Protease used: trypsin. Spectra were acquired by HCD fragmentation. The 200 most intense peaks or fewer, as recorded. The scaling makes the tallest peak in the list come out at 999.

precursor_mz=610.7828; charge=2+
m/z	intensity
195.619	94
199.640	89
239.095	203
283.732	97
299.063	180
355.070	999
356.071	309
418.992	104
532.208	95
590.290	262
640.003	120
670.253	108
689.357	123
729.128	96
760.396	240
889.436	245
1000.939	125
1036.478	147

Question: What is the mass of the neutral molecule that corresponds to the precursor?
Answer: Taking the proton mass 1.00728 off the m/z and then multiplying by 2 gives 1219.551 Da.

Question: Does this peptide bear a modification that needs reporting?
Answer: Yes, it carries oxidation on M3.

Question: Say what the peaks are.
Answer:
m/z 590.29: y5
m/z 689.36: y6 +V
m/z 760.40: y7 +A
m/z 889.44: y8 +E
m/z 1036.48: y9 +M(ox)
m/z 532.21: b5

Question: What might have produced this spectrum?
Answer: SPM(ox)EAVSAQER (near certain)